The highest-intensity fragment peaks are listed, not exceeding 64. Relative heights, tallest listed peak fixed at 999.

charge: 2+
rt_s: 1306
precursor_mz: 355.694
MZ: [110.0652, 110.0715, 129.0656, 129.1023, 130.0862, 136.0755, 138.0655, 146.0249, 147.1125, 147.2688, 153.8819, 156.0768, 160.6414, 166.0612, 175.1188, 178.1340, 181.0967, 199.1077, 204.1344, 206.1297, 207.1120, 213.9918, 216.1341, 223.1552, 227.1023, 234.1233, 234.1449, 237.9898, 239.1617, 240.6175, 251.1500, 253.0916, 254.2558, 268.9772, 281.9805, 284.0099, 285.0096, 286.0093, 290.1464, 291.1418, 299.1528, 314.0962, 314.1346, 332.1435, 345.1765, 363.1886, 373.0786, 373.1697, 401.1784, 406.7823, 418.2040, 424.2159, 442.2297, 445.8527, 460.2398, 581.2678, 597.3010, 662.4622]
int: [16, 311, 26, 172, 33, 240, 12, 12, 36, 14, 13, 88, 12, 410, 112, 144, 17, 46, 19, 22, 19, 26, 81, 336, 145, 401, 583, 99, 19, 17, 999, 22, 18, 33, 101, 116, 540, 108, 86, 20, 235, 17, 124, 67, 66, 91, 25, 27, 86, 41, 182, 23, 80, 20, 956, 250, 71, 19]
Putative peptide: LHPESK
How sure: 99%
Runners-up: nothing close
Mods: none; Theoretical neutral mass: 709.3759 Da; Intensity explained: 56%; Bonds covered: 5 of 5; Protein: T-complex protein 1 subunit alpha (TCP1, P17987); Protein positions: 533-538; Observed mass: 709.373 Da; Order taken from the database: none
Assignments:
mz,ion
147.1125,y1
234.1449,y2
363.1886,y3
460.2398,y4
597.3010,y5
299.1528,y5++
251.1500,b2
129.1023,y1-H2O
130.0862,y1-NH3
216.1341,y2-H2O
345.1765,y3-H2O
442.2297,y4-H2O
290.1464,y5-H2O++
223.1552,a2
199.1077,internal PE-CO
227.1023,internal PE
314.1346,internal PES
110.0715,imm H

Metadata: Organism(s): Homo sapiens. Protein cleavage by trypsin. Fragmentation: HCD.